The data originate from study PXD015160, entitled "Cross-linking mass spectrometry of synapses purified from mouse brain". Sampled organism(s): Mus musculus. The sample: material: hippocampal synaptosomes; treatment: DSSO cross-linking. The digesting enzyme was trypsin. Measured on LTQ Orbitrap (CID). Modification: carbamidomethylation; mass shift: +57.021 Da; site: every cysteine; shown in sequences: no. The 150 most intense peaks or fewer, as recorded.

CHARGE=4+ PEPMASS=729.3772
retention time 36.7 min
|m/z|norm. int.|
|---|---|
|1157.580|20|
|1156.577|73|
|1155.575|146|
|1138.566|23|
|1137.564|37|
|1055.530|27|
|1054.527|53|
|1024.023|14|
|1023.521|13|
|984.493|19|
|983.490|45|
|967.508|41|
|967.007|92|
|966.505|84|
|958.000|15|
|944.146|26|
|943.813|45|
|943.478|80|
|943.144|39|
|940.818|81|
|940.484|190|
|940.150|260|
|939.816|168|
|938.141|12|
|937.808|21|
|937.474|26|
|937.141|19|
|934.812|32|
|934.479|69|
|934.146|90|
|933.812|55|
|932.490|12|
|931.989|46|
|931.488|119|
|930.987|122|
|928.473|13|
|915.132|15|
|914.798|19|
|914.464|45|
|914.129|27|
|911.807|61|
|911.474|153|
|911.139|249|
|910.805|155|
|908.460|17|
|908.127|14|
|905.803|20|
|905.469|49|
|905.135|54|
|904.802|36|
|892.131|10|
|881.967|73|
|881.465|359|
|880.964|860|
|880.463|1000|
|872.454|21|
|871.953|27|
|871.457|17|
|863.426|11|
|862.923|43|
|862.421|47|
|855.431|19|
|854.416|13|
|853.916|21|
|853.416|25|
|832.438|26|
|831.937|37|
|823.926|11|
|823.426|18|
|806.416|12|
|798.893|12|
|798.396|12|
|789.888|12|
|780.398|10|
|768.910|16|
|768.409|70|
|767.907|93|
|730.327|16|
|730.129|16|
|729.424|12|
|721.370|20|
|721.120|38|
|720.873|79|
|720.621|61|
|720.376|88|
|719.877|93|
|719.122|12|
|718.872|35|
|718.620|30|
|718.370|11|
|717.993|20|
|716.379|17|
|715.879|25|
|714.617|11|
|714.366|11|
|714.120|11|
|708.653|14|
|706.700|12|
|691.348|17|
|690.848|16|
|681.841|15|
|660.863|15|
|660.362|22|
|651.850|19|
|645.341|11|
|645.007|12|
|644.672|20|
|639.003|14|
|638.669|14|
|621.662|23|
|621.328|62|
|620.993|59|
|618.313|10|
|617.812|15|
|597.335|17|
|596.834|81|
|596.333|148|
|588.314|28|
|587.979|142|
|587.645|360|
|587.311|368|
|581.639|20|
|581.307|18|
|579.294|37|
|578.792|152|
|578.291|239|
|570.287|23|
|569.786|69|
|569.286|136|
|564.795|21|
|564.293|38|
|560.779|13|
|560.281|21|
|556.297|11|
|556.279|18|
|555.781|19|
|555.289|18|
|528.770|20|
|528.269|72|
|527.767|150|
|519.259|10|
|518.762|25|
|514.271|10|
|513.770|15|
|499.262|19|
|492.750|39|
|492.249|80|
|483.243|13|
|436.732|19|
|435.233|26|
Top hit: PSGTRPTTGQATPQSQQPPKPPEQSRR
How sure: firm
Mods: none | Calculated mass: 2913.4805 Da | Intensity explained: 83% | Protein match: Protein piccolo (Pclo, Q9QYX7) | Species: Mus musculus | Measured neutral mass: 2913.480 Da | Termini: one end was not made by the enzyme | Order not fixed by the main ion series: G3-R5, P6-G9, S15-Q16, P18-K20, P21-R26
Peak annotations: 435.23 [y7 2+], 483.24 [b10-H2O 2+], 492.25 [b10 2+], 492.75 [b10 2+ isotope], 499.26 [b5], 518.76 [b11-H2O 2+], 519.26 [b11-H2O 2+ isotope], 527.77 [b11 2+], 528.27 [b11 2+ isotope], 528.77 [b11 2+ 2nd isotope], 569.29 [b12-H2O 2+], 569.79 [b12-H2O 2+ isotope], 570.29 [b12-H2O 2+ 2nd isotope], 578.29 [b12 2+], 578.79 [b12 2+ isotope], 579.29 [b12 2+ 2nd isotope], 587.31 [y15 3+], 587.65 [y15 3+ isotope], 587.98 [y15 3+ 2nd isotope], 588.31 [y15 3+ 3rd isotope], 596.33 [y10 2+], 596.83 [y10 2+ isotope], 597.34 [y10 2+ 2nd isotope], 617.81 [b13-H2O 2+], 618.31 [b13-H2O 2+ isotope], 620.99 [y16 3+], 621.33 [y16 3+ isotope], 621.66 [y16 3+ 2nd isotope], 644.67 [y17 3+], 645.01 [y17 3+ isotope], 645.34 [y17 3+ 2nd isotope], 651.85 [y11-NH3 2+], 660.36 [y11 2+], 660.86 [y11 2+ isotope], 681.84 [b14-H2O 2+], 690.85 [b14 2+], 691.35 [b14 2+ isotope], 715.88 [y12-NH3 2+], 716.38 [y12-NH3 2+ isotope], 767.91 [y13 2+], 768.41 [y13 2+ isotope], 768.91 [y13 2+ 2nd isotope], 780.40 [b8-H2O], 823.43 [y14-NH3 2+], 823.93 [y14-NH3 2+ isotope], 831.94 [y14 2+], 832.44 [y14 2+ isotope], 853.42 [b17-H2O 2+], 853.92 [b17-H2O 2+ isotope], 854.42 [b17-H2O 2+ 2nd isotope], 855.43 [b9], 862.42 [b17 2+], 862.92 [b17 2+ isotope], 863.43 [b17 2+ 2nd isotope], 871.46 [y15-H2O 2+], 871.95 [y15-NH3 2+], 872.45 [y15-NH3 2+ isotope], 880.46 [y15 2+], 880.96 [y15 2+ isotope], 881.47 [y15 2+ 2nd isotope], 881.97 [y15 2+ 3rd isotope], 910.81 [y25 3+], 911.14 [y25 3+ isotope], 911.47 [y25 3+ 2nd isotope], 911.81 [y25 3+ 3rd isotope], 914.13 [b26 3+], 914.46 [b26 3+ isotope], 914.80 [b26 3+ 2nd isotope], 915.13 [b26 3+ 3rd isotope], 930.99 [y16 2+], 931.49 [y16 2+ isotope], 931.99 [y16 2+ 2nd isotope], 932.49 [y16 2+ 3rd isotope], 939.82 [y26 3+], 940.15 [y26 3+ isotope], 940.48 [y26 3+ 2nd isotope], 940.82 [y26 3+ 3rd isotope], 958.00 [y17-NH3 2+], 966.51 [y17 2+], 967.01 [y17 2+ isotope], 967.51 [y17 2+ 2nd isotope], 983.49 [b10], 984.49 [b10 isotope], 1023.52 [b20 2+], 1024.02 [b20 2+ isotope], 1054.53 [b11], 1055.53 [b11 isotope], 1137.56 [b12-H2O], 1138.57 [b12-H2O isotope], 1155.58 [b12], 1156.58 [b12 isotope], 1157.58 [b12 2nd isotope]